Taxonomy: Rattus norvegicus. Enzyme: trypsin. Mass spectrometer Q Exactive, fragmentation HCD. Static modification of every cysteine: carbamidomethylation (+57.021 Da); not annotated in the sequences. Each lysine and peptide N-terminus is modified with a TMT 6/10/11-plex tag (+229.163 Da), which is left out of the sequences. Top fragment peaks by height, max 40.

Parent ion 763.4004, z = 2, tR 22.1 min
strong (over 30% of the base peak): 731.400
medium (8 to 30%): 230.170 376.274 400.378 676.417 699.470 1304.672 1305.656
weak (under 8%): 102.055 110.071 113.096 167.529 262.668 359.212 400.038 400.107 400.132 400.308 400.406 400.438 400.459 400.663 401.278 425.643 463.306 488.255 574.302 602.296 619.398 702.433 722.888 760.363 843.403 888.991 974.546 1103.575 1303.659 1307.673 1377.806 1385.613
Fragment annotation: 376.274: y1+; 463.306: y2+; 619.398: y4+; 359.212: b1+; 488.255: b2+; 602.296: b3+; 760.363: b5+; 702.433: y5-CH4SO+; 974.546: y8-CH4SO+; 843.403: b6-CH4SO+; 574.302: a3+; 731.400: precursor-CH4SO++; 102.055: immonium E; 230.170: intact tag
First choice: EENGTM(ox)GVSK [fairly confident, 90%]
Elemental formula: C57[13C]8H110N14[15N]2O23S
Calculated monoisotopic mass: 1524.7860 Da
Mass error: +0.2 ppm
Cleavages seen: 7 of 9
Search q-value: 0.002
Observed mass: 1524.786 Da
Order not shown by the fragments: G4-T5, G7-V8